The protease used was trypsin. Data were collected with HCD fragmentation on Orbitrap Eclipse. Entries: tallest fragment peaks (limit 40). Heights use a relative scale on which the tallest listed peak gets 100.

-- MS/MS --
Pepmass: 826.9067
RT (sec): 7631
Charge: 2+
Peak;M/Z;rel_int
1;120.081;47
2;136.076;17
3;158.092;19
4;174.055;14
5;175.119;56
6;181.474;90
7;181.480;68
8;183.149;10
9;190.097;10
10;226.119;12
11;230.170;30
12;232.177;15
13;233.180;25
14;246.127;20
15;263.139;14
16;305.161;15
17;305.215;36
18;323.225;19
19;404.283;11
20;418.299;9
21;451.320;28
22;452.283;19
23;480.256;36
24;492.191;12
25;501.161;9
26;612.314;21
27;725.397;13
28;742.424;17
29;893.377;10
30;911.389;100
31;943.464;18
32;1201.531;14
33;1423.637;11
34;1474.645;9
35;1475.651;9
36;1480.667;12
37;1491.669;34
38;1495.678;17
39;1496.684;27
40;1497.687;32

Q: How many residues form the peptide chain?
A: Peptide length = 10 residues.

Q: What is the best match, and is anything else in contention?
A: [TMTpro]-FC[Carbamidomethyl]IW[Dioxidation]TESAFR
Certainty: 90%

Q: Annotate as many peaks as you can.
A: 120.08 F immonium, 158.09 y_1-17, 175.12 y_1, 305.16 y_2-17, 305.22 intact tag, 452.28 b_1, 480.26 y_4, 492.19 int(C[Carbamidomethyl]IW[Dioxidation]), 612.31 b_2, 725.40 b_3, 911.39 y_7-17, 943.46 b_4, 1201.53 y_9

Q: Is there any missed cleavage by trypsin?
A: No, none.